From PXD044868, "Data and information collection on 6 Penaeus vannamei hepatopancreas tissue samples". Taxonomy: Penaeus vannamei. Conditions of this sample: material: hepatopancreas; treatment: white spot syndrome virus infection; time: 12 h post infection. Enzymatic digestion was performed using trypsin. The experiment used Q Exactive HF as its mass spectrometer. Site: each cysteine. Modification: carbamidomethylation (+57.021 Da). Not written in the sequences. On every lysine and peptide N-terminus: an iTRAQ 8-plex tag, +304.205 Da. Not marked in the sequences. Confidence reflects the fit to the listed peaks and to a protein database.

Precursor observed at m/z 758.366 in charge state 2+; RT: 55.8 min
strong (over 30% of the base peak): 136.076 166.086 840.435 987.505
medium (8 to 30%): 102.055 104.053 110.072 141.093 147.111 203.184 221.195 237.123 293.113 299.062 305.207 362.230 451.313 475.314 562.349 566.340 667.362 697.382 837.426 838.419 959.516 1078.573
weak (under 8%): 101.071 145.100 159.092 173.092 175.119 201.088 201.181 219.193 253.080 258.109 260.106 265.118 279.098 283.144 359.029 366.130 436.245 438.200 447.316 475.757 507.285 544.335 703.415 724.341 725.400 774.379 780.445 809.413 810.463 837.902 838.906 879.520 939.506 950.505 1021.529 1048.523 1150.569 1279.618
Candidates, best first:
1) GLSYDFYEAF	very high
Theoretical neutral mass: 1514.7236 Da | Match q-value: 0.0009 | From protein: Adenosine deaminase (C7M84_016424, A0A3R7LX68) | Position in protein: 263-272 | Taxon: Penaeus vannamei | Cleavage: one end was not made by the enzyme | Order not fixed by the main ion series: none
Assignments: 166.09 is y1; 237.12 is y2; 362.23 is b1; 475.31 is b2; 562.35 is b3; 725.40 is b4; 840.44 is b5; 987.51 is b6; 1150.57 is b7; 1279.62 is b8; 544.34 is b3-H2O; 447.32 is a2; 959.52 is a6; 173.09 is int. EA-CO; 201.09 is int. EA; 265.12 is int. YE-CO; 279.10 is int. YD; 293.11 is int. YE; 366.13 is int. SYD; 102.06 is imm E; 136.08 is imm Y